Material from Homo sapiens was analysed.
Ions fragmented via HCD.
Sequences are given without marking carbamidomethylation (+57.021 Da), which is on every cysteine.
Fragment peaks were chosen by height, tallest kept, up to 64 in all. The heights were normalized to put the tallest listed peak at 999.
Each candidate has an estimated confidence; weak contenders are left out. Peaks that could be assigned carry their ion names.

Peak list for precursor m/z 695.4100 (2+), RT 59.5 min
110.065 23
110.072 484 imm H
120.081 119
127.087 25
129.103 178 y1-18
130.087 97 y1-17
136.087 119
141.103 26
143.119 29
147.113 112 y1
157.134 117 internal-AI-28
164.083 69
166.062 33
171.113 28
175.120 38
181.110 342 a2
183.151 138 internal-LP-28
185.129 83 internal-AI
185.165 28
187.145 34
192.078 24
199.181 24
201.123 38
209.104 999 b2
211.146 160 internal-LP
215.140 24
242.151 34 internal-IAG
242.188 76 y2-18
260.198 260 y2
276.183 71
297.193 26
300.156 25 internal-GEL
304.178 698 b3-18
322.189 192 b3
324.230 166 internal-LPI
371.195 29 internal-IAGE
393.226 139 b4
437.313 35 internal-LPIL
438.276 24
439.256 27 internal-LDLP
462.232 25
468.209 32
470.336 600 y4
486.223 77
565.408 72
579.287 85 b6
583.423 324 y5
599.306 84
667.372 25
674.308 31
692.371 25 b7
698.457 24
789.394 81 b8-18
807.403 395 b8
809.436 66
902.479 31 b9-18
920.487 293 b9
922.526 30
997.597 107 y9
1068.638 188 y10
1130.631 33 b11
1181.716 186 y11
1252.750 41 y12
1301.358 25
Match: HAIAGELDLPILK [firm, 99%]
Mass error: +1.9 ppm
Intensity explained: 84%
Source protein: Nuclear valosin-containing protein-like (NVL, O15381)
Species: Homo sapiens